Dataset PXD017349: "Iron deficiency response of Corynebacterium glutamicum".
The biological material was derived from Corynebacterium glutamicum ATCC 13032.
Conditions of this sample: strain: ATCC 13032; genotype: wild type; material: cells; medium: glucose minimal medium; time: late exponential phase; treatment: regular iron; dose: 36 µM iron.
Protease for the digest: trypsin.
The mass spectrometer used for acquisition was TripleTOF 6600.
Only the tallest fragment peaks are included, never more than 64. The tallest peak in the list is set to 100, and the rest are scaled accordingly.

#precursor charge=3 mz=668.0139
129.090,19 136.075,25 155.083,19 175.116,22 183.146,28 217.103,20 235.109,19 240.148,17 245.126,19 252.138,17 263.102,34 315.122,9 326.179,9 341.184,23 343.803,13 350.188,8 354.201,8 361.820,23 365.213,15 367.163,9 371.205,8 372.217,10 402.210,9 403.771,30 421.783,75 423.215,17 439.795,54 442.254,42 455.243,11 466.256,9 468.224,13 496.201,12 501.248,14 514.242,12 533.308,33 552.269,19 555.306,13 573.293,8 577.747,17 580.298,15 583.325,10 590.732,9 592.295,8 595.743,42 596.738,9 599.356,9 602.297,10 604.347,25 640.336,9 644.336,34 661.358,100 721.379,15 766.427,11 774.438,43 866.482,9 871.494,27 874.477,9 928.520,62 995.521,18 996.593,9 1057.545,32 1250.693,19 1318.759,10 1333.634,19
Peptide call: FDLPATATQEGPIGAGTISR
Confidence: high, 90%
Modified residues: none
Molecular formula: C87H140N24O30
Monoisotopic mass: 2001.0167 Da
Error: +1.6 ppm
Bond coverage: 9 of 19
Protein match: nitrate reductase (quinone) (Cgl1189, Q8NR68)
Location: 449-468
Order not fixed by the main ion series: F1-D2, L3-Q9, G16-S19
Explained peaks:
y1	175.116
a2	235.109
y2-NH3	245.126
b2	263.102
y5	533.308
y6	604.347
y7-NH3	644.336
y7	661.358
y15-NH3 2+	721.379
y8	774.438
y9	871.494
y10	928.520
y11	1057.545